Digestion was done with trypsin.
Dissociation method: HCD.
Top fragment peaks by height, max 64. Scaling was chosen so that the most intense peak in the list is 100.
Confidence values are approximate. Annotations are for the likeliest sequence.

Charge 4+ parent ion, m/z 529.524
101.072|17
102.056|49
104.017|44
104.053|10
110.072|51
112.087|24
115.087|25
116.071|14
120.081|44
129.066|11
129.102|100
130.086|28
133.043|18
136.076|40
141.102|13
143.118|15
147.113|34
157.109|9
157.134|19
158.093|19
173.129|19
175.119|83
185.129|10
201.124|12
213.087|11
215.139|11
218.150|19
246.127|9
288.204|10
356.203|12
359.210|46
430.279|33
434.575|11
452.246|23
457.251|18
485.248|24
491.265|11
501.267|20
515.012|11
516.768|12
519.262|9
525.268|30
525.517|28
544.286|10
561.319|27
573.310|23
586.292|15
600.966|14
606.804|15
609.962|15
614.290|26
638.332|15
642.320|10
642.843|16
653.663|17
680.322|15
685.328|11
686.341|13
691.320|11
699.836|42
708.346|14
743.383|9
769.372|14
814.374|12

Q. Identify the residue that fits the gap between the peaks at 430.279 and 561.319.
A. Gap of 131.040 observed, consistent with residue mass 131.040 for methionine (M).

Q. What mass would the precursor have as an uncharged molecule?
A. 2114.067 Da; that is (m/z − 1.00728) times 4.

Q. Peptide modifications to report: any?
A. The answer is no.

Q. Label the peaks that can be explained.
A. y1 175.119; y2 288.204; y4 430.279; y5 561.319; y6^2+ 359.210; y8^2+ 452.246; y9^2+ 516.768; y10^2+ 573.310; y11^3+ 434.575; y13^3+ 501.267; y14^3+ 544.286; y17^3+ 653.663; b3 356.203; b4 485.248; b5 614.290; b6 685.328; b7 814.374; b10^2+ 606.804; b11^2+ 642.320; b12^2+ 699.836; b15^3+ 586.292; b16^3+ 609.962; y1-H2O 157.109; y1-NH3 158.093; y11-NH3^2+ 642.843; b12-NH3^2+ 691.320; b13-NH3^2+ 769.372; a4 457.251; precursor-NH3^4+ 525.268; int AL-CO 157.134; int AL 185.129; Q immonium 101.072; E immonium 102.056; M immonium 104.053; R-NH3 immonium 112.087; precursor-NH3^4+ iso1 525.517

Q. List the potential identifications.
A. RAQEEAERLEADRMAALR - 0.99